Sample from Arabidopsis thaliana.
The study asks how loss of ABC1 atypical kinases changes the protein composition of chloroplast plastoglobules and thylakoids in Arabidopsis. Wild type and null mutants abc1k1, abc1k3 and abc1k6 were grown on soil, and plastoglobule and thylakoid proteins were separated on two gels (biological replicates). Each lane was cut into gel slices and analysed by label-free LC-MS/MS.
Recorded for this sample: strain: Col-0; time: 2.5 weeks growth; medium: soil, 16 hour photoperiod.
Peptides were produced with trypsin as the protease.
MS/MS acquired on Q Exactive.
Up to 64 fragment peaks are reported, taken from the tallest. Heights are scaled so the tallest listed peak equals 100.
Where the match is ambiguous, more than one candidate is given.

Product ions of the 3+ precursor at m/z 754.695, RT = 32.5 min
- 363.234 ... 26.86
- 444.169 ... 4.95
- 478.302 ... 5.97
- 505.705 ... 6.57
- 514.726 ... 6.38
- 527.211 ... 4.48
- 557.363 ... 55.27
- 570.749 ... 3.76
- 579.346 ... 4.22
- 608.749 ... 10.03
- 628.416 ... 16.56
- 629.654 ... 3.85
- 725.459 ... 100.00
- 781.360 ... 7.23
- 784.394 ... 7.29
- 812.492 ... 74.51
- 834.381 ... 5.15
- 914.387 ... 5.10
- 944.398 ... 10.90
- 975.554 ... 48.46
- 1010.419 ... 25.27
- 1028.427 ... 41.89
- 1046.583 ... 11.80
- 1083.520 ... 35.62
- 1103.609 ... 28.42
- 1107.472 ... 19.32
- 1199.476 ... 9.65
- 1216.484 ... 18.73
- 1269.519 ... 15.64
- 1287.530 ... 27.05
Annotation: 363.23 = y7++, 444.17 = b5+, 478.30 = internal PAPVL, 527.21 = b6-H2O+, 557.36 = y5+, 579.35 = internal PAPVLT, 725.46 = y7+, 812.49 = y8+, 914.39 = b10+, 975.55 = y9+, 1010.42 = b12-H2O+, 1028.43 = b12+, 1046.58 = y10+, 1103.61 = y11+, 1199.48 = b14-NH3+, 1216.48 = b14+, 1269.52 = b15-H2O+, 1287.53 = b15+
Interpretation: VGDGDTGPNTGGMGAYSPAPVLTK
Conf.: highly likely
Mods: none
Calculated monoisotopic mass: 2261.0634 Da
Share of listed intensity explained: 79%
Bonds covered: 9 of 23
Neutral mass: 2261.063 Da
Order taken from the database: V1-D5, T6-T10, P18-A19, P20-K24